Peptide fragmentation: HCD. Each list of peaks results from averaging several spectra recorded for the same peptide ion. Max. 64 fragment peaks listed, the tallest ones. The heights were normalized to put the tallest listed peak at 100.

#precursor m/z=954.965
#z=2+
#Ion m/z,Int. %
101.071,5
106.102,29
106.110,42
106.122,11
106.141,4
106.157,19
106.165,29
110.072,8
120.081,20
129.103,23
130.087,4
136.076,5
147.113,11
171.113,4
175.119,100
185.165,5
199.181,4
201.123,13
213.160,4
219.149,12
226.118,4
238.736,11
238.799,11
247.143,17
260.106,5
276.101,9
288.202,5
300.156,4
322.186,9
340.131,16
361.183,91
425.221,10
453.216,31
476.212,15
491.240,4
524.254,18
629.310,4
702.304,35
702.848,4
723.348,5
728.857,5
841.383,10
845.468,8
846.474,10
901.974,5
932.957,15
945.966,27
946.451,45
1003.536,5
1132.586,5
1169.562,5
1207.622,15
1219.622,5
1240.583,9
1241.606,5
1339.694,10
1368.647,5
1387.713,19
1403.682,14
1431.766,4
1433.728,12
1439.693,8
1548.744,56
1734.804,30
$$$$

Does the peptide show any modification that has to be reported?
Yes. What should be reported: cyclised carbamidomethylation on C1.

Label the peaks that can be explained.
101.071 → imm Q
175.119 → y1
185.165 → internal VL-28
213.160 → internal VL
340.131 → b3
361.183 → y3
425.221 → a4
453.216 → b4
476.212 → y4
524.254 → b5
629.310 → y11^2+
702.304 → y6
723.348 → b7
728.857 → y13^2+
841.383 → y7-17
945.966 → p-18^2+
946.451 → p-17^2+
1169.562 → y10-17
1207.622 → b11
1240.583 → y11-17
1241.606 → y11-17 13C
1368.647 → y12-17
1433.728 → b13
1439.693 → y13-17
1548.744 → b14
1734.804 → b16

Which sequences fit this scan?
C[Pyro-carbamidomethyl]PVLAQANTLRPEDADR (confident)

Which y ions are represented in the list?
y1, y3, y4, y6, y11 and y13.